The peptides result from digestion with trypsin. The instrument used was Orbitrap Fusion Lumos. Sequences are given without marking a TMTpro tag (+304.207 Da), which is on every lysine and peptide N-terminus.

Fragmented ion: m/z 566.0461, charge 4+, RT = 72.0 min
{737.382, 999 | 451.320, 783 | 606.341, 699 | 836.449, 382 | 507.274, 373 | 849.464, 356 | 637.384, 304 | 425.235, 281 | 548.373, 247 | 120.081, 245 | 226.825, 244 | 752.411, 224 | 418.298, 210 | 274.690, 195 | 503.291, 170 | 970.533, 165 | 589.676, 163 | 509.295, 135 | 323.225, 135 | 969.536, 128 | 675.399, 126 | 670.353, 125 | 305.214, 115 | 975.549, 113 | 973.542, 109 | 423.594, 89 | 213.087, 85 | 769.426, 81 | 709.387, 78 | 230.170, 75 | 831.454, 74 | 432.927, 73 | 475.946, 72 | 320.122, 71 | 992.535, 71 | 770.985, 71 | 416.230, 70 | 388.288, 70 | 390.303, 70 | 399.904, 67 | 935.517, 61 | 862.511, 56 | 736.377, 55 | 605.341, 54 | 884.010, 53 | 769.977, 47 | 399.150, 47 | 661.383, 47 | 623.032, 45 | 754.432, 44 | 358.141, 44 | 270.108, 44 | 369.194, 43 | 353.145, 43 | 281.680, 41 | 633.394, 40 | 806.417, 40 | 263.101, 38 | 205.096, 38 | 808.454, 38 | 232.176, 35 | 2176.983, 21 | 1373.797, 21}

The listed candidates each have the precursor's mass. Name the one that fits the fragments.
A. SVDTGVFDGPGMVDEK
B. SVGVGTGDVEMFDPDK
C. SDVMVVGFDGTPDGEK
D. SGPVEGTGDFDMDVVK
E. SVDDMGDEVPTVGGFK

Candidate C: SDVMVVGFDGTPDGEK.

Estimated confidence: near certain, 99%
Assignments: 120.081 (imm. F); 205.096 (internal-GF); 213.087 (internal-PD); 263.101 (internal-FD); 270.108 (internal-PDG); 281.680 (y2-H2O 2+); 305.214 (whole tag); 320.122 (internal-GFD); 399.150 (internal-PDGE); 416.230 (y5-H2O 2+); 425.235 (y5 2+); 451.320 (y1); 507.274 (b2); 606.341 (b3); 637.384 (y3); 709.387 (a4); 737.382 (b4); 752.411 (y4); 808.454 (a5); 831.454 (y5-H2O); 836.449 (b5); 849.464 (y5); 935.517 (b6); 992.535 (b7)